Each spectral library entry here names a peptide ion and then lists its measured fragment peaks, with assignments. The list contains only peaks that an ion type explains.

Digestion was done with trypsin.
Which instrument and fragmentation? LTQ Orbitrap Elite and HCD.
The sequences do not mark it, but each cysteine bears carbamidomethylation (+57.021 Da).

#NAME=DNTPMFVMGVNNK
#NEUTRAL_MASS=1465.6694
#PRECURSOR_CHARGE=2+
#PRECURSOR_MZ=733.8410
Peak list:
129.10 -> I=263 [y1-H2O]
147.11 -> I=163 [y1]
201.11 -> I=380 [int. PM-CO]
202.08 -> I=192 [a2]
212.07 -> I=139 [b2-H2O]
213.05 -> I=157 [b2-NH3]
229.10 -> I=374 [int. PM]
230.08 -> I=999 [b2]
261.16 -> I=167 [y2]
331.12 -> I=175 [b3]
358.17 -> I=118 [y3-NH3]
375.20 -> I=330 [y3]
376.17 -> I=399 [int. PMF]
474.27 -> I=121 [y4]
475.24 -> I=165 [int. PMFV]
531.29 -> I=434 [y5]
662.33 -> I=577 [y6]
663.30 -> I=151 [int. PMFVMG]
761.40 -> I=429 [y7]
908.47 -> I=624 [y8]
1039.51 -> I=282 [y9]
1136.56 -> I=664 [y10]
Probability correct: 99%